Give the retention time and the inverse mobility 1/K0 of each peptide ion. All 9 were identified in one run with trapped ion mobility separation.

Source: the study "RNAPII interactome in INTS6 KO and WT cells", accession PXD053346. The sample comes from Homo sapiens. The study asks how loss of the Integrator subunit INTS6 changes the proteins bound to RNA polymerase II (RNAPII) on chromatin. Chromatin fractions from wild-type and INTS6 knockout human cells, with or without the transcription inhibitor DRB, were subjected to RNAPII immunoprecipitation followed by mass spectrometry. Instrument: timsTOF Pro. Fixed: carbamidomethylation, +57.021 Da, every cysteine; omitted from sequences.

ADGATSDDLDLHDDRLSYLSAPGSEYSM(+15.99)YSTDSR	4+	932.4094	28.3	0.938
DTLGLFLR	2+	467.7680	34.9	0.821
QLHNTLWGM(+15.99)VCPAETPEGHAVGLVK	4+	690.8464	27.1	0.931
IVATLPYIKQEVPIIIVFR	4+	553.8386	42.6	0.841
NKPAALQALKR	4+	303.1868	13.9	0.670
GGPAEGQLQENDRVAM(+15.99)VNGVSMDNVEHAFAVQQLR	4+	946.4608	31.0	1.104
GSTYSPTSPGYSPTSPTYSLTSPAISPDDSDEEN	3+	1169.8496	31.4	1.065
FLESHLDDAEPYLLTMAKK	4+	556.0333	31.1	0.855
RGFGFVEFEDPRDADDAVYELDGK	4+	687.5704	33.6	0.918